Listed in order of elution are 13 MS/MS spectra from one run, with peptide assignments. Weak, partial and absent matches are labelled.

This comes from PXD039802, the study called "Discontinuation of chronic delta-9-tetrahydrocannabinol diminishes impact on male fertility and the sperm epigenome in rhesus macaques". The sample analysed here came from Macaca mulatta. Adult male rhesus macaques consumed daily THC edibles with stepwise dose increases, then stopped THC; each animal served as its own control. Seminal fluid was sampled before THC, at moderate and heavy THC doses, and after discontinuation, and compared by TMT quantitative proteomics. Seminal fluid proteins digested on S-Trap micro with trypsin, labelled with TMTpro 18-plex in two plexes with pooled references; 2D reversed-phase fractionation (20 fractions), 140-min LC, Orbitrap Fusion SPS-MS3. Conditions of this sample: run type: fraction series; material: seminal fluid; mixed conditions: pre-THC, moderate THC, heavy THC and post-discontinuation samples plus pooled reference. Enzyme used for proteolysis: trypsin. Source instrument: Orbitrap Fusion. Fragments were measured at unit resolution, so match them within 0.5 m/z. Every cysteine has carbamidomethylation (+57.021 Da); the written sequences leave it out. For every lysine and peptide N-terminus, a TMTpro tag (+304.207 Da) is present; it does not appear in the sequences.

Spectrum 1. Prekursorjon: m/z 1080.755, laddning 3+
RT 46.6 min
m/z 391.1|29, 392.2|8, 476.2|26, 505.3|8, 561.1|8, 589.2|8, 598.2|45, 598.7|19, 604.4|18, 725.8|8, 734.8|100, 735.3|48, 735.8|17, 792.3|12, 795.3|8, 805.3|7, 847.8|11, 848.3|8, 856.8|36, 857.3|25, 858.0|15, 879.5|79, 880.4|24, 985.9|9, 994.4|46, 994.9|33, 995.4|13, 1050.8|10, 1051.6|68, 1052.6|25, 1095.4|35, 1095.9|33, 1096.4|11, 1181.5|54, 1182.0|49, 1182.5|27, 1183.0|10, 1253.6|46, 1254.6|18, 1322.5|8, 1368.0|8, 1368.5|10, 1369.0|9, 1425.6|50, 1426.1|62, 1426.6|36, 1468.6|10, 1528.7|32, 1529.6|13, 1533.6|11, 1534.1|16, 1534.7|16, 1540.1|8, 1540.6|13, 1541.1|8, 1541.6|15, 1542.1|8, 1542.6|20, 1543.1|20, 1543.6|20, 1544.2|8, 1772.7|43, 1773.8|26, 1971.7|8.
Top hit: SLVCN(deam)GDSDCDEDSADEDRCEDSER
Reliability: very strong
Monoisotopic mass: 3239.2370 Da
Matched intensity: 55%
Observed mass: 3239.243 Da
Annotation: 734.8: y12++; 879.5: b5+; 1051.6: b7+; 1181.5: y20++; 1253.6: b9+; 994.4: y16++; 598.2: y9++; 1772.7: b13+; 856.8: y14++; 1095.4: y18++; 1528.7: b11+; 391.1: y3+; 476.2: y7++; 1773.8: b13+ M+1; 1052.6: b7+ M+1; 880.4: b5+ M+1; 604.4: b3+; 1254.6: b9+ M+1; 1534.1: b24++; 1529.6: b11+ M+1; 792.3: y13++; 1468.6: y12+; 725.8: y12-H2O++; 392.2: y3+ M+1; 795.3: y6+; 589.2: y9-H2O++; 1368.0: b21++; 505.3: b2+

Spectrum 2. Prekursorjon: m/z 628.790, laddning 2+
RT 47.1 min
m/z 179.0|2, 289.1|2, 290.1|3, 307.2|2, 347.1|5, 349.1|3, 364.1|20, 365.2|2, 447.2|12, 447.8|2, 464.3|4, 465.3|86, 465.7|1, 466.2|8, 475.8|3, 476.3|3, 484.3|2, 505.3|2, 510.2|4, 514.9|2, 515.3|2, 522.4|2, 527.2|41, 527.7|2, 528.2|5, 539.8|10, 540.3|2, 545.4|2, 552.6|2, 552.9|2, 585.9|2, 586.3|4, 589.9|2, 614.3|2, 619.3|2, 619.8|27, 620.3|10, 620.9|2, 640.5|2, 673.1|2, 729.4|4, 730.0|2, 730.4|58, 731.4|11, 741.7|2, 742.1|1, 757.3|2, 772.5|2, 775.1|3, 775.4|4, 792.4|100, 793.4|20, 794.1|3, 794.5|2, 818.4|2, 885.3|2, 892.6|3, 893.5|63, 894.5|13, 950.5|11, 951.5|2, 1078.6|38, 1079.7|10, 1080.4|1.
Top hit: CPPAYGQC
Reliability: very strong
Monoisotopic mass: 1255.5650 Da
Matched intensity: 80%
Observed mass: 1255.565 Da
Annotation: 792.4: y7+; 465.3: b1+; 893.5: b5+; 730.4: b4+; 527.2: y4+; 1078.6: b7+; 619.8: precursor-H2O++; 793.4: y7+ M+1; 364.1: y3+; 894.5: b5+ M+1; 731.4: b4+ M+1; 950.5: b6+; 1079.7: b7+ M+1; 347.1: y3-NH3+; 510.2: y4-NH3+; 775.4: y7-NH3+; 290.1: y2-NH3+; 365.2: y3+ M+1; 179.0: y1+; 951.5: b6+ M+1

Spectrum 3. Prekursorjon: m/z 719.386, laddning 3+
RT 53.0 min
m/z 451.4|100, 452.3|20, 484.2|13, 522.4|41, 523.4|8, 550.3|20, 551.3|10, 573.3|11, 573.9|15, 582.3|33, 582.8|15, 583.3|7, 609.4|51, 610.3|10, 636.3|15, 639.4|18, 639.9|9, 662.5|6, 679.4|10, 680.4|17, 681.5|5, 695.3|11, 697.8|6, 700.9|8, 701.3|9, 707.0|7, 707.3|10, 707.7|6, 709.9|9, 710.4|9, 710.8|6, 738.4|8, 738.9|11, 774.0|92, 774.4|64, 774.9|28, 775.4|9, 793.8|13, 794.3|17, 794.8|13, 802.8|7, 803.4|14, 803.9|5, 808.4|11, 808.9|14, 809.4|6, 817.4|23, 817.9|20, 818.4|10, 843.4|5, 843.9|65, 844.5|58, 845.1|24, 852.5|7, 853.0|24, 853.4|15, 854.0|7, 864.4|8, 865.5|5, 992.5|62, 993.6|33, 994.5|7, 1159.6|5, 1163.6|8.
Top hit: TEESLQPEEQASAK at M+1
Reliability: very strong
Monoisotopic mass: 2154.1301 Da
Matched intensity: 54%
Observed mass: 2155.136 Da (M+1 peak)
Annotation: 451.4: y1+; 774.0: b11++; 843.9: b13-H2O++; 992.5: b6+; 609.4: y3+; 522.4: y2+; 993.6: b6+ M+1; 582.3: y8++; 853.0: b13++; 817.4: b12++; 452.3: y1+ M+1; 680.4: y4+; 636.3: a3+; 738.9: b10++; 808.4: y5+ or b12-H2O++; 610.3: y3+ M+1; 864.4: b5+; 523.4: y2+ M+1; 1163.6: y8+; 662.5: y4-H2O+; 681.5: y4+ M+1; 865.5: b5+ M+1

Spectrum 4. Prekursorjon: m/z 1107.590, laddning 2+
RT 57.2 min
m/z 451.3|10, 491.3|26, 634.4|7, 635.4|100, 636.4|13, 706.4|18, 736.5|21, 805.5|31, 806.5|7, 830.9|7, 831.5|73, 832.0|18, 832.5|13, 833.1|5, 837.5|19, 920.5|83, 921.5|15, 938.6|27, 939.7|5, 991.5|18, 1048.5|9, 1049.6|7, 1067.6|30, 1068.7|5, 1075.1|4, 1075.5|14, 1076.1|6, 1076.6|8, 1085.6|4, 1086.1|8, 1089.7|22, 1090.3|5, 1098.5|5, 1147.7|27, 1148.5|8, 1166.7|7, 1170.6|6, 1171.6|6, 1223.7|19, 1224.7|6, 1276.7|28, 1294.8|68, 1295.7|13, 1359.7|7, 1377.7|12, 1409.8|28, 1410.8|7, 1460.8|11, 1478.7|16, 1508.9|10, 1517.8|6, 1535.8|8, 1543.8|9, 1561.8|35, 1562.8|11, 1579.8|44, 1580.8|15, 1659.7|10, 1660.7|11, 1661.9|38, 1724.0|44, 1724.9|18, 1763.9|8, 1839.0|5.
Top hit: ADGSAVN(deam)AGVETTTPSK
Reliability: very strong
Monoisotopic mass: 2213.1673 Da
Matched intensity: 72%
Observed mass: 2213.165 Da
Annotation: 635.4: y3+ or b4+; 920.5: b7+; 1294.8: y10+; 1724.0: y15+; 1579.8: y13+ or b14+; 1561.8: b14-H2O+; 805.5: b6+; 1067.6: y7+; 1409.8: y11+; 1276.7: b11+; 938.6: y6+; 1147.7: b10+; 491.3: b2+; 736.5: y4+; 837.5: y5+; 1223.7: y9+; 991.5: b8+; 1724.9: y15+ M+1; 706.4: b5+; 1478.7: b13+; 921.5: b7+ M+1; 1295.7: y10+ M+1; 1377.7: b12+; 1460.8: b13-H2O+; 451.3: y1+; 1508.9: y12+; 1048.5: b9+; 1148.5: b10+ M+1; 1763.9: b16+; 1166.7: y8+; 1359.7: b12-H2O+; 1410.8: y11+ M+1; 806.5: b6+ M+1; 1224.7: y9+ M+1; 1839.0: y16+; 1098.5: precursor-H2O++; 1068.7: y7+ M+1; 939.7: y6+ M+1

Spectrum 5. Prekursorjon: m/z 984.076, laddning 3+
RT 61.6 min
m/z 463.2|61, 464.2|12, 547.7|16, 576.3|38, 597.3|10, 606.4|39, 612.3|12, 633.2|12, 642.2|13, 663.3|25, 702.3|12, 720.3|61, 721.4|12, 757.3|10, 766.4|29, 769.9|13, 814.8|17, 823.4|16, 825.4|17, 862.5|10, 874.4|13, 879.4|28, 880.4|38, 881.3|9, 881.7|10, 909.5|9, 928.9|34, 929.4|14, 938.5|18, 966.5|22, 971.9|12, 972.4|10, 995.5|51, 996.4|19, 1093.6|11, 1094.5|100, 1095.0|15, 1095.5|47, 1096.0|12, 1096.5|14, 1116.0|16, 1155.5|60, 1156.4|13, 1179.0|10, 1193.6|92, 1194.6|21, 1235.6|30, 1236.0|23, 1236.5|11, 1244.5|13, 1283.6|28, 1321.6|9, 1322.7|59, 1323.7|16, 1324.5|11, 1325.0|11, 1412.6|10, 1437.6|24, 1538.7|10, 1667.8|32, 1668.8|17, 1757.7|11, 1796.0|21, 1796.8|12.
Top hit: DSVCGN(deam)GVVEDTEQCDCGSLCQR
Reliability: very strong
Monoisotopic mass: 2949.2170 Da
Matched intensity: 78%
Observed mass: 2949.206 Da
Annotation: 1094.5: b8+; 1193.6: b9+; 463.2: y3+; 720.3: y6+; 1155.5: y9+; 1322.7: b10+; 995.5: y8+ or b7+; 606.4: b3+; 880.4: y7+; 576.3: y4+; 928.9: y15++; 1667.8: b13+; 1235.6: b20-H2O++; 766.4: b4+; 1283.6: y10+; 879.4: y14++; 663.3: y5+; 1437.6: b11+; 1796.0: b14+; 1194.6: b9+ M+1; 938.5: b6+; 825.4: b13-H2O++; 814.8: y13++; 1668.8: b13+ M+1; 823.4: b5+; 1116.0: b17++; 1323.7: b10+ M+1; 642.2: y10++; 1156.4: y9+ M+1; 769.9: b12++; 1244.5: b20++; 464.2: y3+ M+1; 702.3: y6-H2O+; 1796.8: b14+ M+1; 721.4: y6+ M+1; 1757.7: y14+; 862.5: y7-H2O+; 1538.7: b12+; 1179.0: b19-H2O++; 757.3: y12++; 1412.6: y11+; 881.3: y7+ M+1

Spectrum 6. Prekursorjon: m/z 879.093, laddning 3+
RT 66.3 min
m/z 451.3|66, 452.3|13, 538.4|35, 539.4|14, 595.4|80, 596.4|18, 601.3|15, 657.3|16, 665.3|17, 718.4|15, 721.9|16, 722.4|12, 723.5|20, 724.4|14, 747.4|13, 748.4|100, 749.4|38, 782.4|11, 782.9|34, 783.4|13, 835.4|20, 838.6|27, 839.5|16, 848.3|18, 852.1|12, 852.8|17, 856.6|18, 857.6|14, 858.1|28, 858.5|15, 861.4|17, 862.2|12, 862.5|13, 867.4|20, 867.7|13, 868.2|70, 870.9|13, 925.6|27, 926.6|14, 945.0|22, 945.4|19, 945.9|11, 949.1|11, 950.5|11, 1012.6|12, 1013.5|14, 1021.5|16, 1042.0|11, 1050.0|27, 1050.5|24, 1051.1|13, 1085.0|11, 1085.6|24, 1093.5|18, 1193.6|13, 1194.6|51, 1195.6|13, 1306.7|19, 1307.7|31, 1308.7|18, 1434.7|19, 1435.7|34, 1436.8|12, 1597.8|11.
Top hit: DQTVSDNELQEM(ox)SDQGSK
Reliability: very strong
Monoisotopic mass: 2634.2576 Da
Matched intensity: 46%
Observed mass: 2634.257 Da
Annotation: 748.4: b4+; 595.4: y3+; 451.3: y1+; 749.4: b4+ M+1; 538.4: y2+; 782.9: b11++; 925.6: y6+; 838.6: y5+; 723.5: y4+; 835.4: b5+; 1306.7: b9+; 1434.7: b10+; 596.4: y3+ M+1; 1093.5: b17++; 665.3: y9++; 721.9: y10++; 839.5: y5+ M+1; 601.3: y8++; 539.4: y2+ M+1; 926.6: y6+ M+1; 452.3: y1+ M+1; 1193.6: b8+; 950.5: b6+

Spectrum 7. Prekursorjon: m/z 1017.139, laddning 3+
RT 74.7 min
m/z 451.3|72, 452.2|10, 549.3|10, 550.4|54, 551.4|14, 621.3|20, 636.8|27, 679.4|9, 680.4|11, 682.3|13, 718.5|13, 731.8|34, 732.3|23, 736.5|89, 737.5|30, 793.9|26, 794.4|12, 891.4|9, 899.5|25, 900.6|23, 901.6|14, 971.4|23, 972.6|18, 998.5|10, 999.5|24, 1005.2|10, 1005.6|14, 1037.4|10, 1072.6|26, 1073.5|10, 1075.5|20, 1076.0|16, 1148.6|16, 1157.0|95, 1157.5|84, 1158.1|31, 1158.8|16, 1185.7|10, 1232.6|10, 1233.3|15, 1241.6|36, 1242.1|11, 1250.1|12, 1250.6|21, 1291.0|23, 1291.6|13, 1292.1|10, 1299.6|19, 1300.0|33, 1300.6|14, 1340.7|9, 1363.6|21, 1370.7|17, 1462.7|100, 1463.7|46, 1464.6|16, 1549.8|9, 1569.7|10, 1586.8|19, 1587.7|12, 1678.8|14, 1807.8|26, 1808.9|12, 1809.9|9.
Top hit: EDTGTYTCMVSEEGGNNYGEVK at M+1
Reliability: very strong
Monoisotopic mass: 3047.3985 Da
Matched intensity: 63%
Observed mass: 3048.395 Da (M+1 peak)
Annotation: 1462.7: b10+; 1157.0: b18++; 736.5: y4+; 451.3: y1+; 550.4: y2+; 1463.7: b10+ M+1; 1241.6: y9+; 731.8: b10++; 1300.0: b21++; 737.5: y4+ M+1; 1807.8: b13+; 1072.6: b7+; 793.9: y12++; 899.5: y5+; 971.4: b6+; 1363.6: b9+; 621.3: y9++; 1075.5: b17++; 1586.8: y12+; 1370.7: y10+; 551.4: y2+ M+1; 1678.8: b12+; 718.5: y4-H2O+; 1250.1: b20++; 1587.7: y12+ M+1; 1808.9: b13+ M+1; 1232.6: b8+; 452.2: y1+ M+1; 1073.5: b7+ M+1; 1185.7: b19++; 549.3: b2+; 1549.8: b11+; 679.4: y3+ or a4+

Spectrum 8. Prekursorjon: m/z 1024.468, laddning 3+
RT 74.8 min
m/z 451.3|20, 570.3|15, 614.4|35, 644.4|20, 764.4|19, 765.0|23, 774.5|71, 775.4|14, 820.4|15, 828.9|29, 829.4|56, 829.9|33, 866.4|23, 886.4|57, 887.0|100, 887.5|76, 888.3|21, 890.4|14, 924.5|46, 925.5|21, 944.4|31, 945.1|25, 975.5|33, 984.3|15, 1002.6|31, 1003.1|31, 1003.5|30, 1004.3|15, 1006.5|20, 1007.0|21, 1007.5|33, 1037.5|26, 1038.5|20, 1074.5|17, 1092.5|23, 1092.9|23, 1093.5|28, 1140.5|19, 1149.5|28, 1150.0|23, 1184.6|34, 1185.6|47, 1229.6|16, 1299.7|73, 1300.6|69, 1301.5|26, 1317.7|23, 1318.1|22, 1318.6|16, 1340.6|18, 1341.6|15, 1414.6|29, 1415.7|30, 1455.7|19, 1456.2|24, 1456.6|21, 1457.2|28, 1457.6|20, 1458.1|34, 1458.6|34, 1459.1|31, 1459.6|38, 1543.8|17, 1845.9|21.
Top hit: DQCSELFDDEATESHDICYK at M+1
Reliability: very weak
Observed mass: 3070.382 Da (M+1 peak)
Annotation: 887.5: y4+; 1299.7: b8+; 774.5: y3+; 1300.6: b8+ M+1; 886.4: y12++; 924.5: b5+; 614.4: y2+; 1184.6: b7+; 1002.6: y5+; 1415.7: b9+ M+1; 828.9: y11++; 1414.6: b9+; 1149.5: b17++; 1037.5: b6+; 1092.9: b16++; 925.5: b5+ M+1; 888.3: y4+ M+1; 1456.6: y9+; 451.3: y1+; 1038.5: b6+ M+1; 764.4: y10++; 1074.5: y15++; 1543.8: b10+; 570.3: y6++; 775.4: y3+ M+1

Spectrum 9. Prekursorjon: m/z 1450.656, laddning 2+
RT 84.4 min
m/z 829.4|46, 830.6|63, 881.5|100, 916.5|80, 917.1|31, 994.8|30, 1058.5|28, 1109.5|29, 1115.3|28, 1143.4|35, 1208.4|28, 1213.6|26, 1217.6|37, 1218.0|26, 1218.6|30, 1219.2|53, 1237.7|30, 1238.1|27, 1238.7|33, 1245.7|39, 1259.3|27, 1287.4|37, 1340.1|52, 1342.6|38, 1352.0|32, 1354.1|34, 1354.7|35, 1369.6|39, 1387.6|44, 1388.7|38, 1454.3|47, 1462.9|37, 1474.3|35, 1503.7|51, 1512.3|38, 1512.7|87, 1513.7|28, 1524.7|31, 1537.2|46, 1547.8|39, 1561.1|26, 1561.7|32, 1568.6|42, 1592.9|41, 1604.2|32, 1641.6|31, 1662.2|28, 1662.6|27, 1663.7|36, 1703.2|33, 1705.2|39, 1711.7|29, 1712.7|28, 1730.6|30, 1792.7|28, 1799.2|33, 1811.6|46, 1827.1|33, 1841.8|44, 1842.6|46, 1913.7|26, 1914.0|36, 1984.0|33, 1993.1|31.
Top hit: MACVDINECDEAEAASPLCVNAR at M+1
Reliability: strong
Monoisotopic mass: 2898.2941 Da
Matched intensity: 27%
Observed mass: 2899.297 Da (M+1 peak)
Annotation: 881.5: b5+; 1512.7: b10+; 916.5: y8+; 829.4: y7+; 1841.8: b13+; 1387.6: y13+; 1388.7: y13+ M+1; 1984.0: b15+; 1641.6: b11+; 1237.7: b8+; 994.8: b6+; 1513.7: b10+ M+1; 1058.5: y10+; 1662.6: y15+

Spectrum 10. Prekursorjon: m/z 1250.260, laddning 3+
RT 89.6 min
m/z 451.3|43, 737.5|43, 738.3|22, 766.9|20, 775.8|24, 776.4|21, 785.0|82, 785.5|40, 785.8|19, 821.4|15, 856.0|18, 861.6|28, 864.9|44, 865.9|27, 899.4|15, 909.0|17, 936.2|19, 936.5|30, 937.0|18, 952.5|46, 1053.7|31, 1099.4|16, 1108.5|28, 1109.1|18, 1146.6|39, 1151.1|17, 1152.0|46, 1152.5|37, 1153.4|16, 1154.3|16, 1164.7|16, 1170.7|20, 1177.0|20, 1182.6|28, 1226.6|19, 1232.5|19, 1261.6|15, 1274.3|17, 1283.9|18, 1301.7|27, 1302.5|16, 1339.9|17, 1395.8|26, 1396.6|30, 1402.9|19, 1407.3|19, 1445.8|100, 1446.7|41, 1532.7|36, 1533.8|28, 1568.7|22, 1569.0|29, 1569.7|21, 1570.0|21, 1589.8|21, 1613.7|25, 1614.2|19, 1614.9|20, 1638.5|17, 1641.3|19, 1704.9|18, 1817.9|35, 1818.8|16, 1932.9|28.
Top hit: SADDQDPIDALSGDLDSCPSTTETSQNTAK at M+1
Reliability: very strong
Monoisotopic mass: 3746.7562 Da
Matched intensity: 55%
Observed mass: 3747.758 Da (M+1 peak)
Annotation: 1445.8: b11+; 785.0: y12++; 952.5: y6+; 1152.0: y19++; 864.9: y13++; 451.3: y1+; 737.5: y4+; 1446.7: b11+ M+1; 1146.6: b8+; 1532.7: b12+; 1817.9: b15+; 1053.7: y7+; 936.5: b6+; 1569.0: y12+; 1932.9: b16+; 1533.8: b12+ M+1; 1108.5: y18++; 1182.6: y8+; 1301.7: y22++; 1613.7: b28++; 1589.8: b13+; 1704.9: b14+; 1283.9: b22++ or y9+; 1164.7: y8-H2O+; 1818.8: b15+ M+1; 821.4: b5+; 1261.6: b9+

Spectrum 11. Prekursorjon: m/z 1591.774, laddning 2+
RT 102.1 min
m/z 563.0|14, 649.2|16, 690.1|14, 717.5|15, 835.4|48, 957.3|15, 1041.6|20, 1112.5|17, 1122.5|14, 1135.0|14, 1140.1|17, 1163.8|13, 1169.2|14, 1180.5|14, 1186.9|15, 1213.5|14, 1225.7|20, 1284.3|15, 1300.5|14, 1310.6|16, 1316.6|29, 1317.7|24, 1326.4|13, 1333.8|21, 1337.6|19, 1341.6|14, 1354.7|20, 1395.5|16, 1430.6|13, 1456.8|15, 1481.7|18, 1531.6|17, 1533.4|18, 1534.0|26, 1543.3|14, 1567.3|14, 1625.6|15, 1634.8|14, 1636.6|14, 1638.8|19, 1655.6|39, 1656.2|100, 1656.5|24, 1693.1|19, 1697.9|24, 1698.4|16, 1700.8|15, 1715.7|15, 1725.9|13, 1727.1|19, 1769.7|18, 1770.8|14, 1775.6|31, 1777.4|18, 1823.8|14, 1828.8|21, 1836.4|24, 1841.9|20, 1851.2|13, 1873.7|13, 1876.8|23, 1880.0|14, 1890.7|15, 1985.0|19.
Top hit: EEFASTCPDDEEIELAYEQVAK at M+1
Reliability: moderate
Observed mass: 3181.533 Da (M+1 peak)
Annotation: 1041.6: y6+; 1354.7: y9+; 1225.7: y8+; 1112.5: y7+; 1456.8: b10+; 1341.6: b9+; 1725.9: y12+

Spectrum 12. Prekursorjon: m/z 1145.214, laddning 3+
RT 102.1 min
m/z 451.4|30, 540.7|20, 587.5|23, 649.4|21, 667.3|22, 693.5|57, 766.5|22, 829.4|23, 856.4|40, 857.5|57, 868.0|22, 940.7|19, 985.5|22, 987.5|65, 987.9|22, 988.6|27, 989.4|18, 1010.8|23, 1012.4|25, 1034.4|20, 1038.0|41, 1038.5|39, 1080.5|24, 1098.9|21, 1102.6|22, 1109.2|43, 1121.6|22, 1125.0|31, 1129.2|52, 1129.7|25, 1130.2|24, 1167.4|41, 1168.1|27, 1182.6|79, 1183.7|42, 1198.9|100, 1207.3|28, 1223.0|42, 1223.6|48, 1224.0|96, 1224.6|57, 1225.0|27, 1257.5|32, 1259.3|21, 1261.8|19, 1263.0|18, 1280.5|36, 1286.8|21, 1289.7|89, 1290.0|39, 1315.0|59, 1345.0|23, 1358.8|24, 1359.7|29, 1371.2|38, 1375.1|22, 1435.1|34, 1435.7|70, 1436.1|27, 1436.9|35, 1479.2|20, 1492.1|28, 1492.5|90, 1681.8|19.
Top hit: DIGHTHDDDIEETYEEELMYEIK at M+1
Reliability: very strong
Monoisotopic mass: 3431.6212 Da
Matched intensity: 26%
Observed mass: 3432.620 Da (M+1 peak)
Annotation: 1224.0: b18++; 987.5: y5+; 693.5: y3+; 1167.4: b17++; 1038.0: b15++; 856.4: y4+; 1435.1: b21++; 451.4: y1+; 1492.1: b22++; 1168.1: y16-H2O++; 1080.5: b7+; 1358.8: y8+; 1102.6: b16++; 649.4: b14+++; 540.7: b7++; 1681.8: b12+; 940.7: y12++

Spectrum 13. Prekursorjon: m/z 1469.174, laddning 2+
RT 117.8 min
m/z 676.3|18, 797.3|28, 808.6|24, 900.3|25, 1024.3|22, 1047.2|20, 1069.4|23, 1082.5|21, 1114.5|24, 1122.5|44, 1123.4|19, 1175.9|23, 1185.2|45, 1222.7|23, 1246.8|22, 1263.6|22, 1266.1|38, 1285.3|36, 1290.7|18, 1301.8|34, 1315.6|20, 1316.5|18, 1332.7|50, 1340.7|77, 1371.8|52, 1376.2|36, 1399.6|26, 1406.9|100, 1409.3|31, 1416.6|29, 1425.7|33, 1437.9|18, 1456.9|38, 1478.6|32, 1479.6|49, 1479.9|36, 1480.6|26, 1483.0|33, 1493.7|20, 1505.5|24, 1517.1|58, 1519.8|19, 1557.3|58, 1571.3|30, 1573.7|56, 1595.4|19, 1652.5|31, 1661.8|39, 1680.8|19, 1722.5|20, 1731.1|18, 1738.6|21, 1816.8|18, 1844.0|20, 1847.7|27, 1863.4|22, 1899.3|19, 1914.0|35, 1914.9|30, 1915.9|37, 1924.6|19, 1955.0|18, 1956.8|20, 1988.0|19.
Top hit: ESFEGQMTEDNIEVGICNEAGFR at M+1
Reliability: weak
Other candidates: ESFEGQ(deam)MTEDNIEVGICNEAGFR, very weak; ESFEGQMTEDN(deam)IEVGICNEAGFR, very weak
The 1 Da shift has two readings: isotope or deamidation.
Observed mass: 2936.333 Da (M+1 peak)
Annotation, assuming the first: 1122.5: y10+; 1914.0: b14+; 1478.6: y13+; 1914.9: b14+ M+1; 797.3: b4+; 1722.5: y15+; 1315.6: a9+; 1123.4: y10+ M+1; 676.3: y6-NH3+; 1955.0: y17+